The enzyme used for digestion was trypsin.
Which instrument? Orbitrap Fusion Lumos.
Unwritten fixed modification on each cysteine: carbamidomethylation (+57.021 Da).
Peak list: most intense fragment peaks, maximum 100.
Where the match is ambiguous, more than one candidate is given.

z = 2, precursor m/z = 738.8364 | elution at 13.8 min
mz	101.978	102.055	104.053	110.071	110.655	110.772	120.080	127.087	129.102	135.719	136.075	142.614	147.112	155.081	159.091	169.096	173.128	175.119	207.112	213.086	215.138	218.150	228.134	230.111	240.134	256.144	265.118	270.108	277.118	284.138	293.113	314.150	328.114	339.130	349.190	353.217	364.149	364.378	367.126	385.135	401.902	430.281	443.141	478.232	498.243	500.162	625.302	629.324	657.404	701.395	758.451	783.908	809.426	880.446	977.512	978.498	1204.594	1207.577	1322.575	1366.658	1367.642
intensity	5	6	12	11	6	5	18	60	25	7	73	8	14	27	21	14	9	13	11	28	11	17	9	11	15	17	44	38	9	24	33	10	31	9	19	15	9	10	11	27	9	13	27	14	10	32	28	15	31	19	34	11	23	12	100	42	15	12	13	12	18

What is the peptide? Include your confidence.
GPDDDPAALFEMAK [secure, 99%]

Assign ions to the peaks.
102.055 → Imm-E
104.053 → Imm-M
120.080 → Imm-F
127.087 → a2
129.102 → y1-H2O
147.112 → y1
155.081 → b2
218.150 → y2
240.134 → int PAA
270.108 → b3
328.114 → int PDD
349.190 → y3
353.217 → int PAAL
367.126 → b4-H2O
385.135 → b4
443.141 → int PDDD
478.232 → y4
500.162 → b5
625.302 → y5
629.324 → int PAALFE
809.426 → y7
977.512 → y9
1207.577 → y11

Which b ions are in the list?
b2, b3, b4 and b5.

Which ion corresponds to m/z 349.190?
Peak m/z 349.190 -> y3: the last 3 residues (MAK), charge 1+.

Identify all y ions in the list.
y1, y2, y3, y4, y5, y7, y9 and y11.